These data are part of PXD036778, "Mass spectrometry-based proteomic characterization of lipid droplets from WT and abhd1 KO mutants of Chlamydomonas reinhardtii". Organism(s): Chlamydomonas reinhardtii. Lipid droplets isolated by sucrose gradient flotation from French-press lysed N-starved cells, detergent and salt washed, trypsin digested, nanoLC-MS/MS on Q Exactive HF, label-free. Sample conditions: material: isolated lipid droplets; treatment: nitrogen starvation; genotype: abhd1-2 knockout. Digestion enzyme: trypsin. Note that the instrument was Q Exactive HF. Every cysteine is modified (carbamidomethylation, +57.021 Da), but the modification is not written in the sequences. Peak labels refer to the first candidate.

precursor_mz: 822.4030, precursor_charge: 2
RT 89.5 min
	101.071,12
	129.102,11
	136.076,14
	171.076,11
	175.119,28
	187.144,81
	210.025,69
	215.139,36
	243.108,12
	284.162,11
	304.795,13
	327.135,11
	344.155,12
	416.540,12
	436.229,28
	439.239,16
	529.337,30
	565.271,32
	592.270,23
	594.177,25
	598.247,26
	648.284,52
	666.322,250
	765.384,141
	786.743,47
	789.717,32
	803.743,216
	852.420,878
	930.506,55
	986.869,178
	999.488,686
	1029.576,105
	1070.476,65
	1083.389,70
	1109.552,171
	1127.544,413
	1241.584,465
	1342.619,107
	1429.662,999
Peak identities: 175.119 [y1+] | 436.229 [y3+] | 565.271 [y4+] | 666.322 [y5+] | 765.384 [y6+] | 852.420 [y7+] | 999.488 [y8+] | 1127.544 [y9+] | 1241.584 [y10+] | 1342.619 [y11+] | 1429.662 [y12+] | 215.139 [b2+] | 1109.552 [y9-H2O+] | 284.162 [b3-H2O+] | 187.144 [a2+] | 243.108 [internal-NQ] | 344.155 [internal-TNQ] | 101.071 [Q immonium]
Assignment: TLSTNQFSVTENFR - 99%
Chemical formula: C71H110N20O25
Theoretical neutral mass: 1642.7951 Da
Share of listed intensity explained: 80%
Backbone bonds with an ion: 11 of 13
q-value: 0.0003
Protein match: Endoplasmic reticulum-Golgi intermediate compartment protein 3 (CHLRE_13g579850v5, A0A2K3D097)
Species: Chlamydomonas reinhardtii
Order not fixed by the main ion series: T1-L2, N12-F13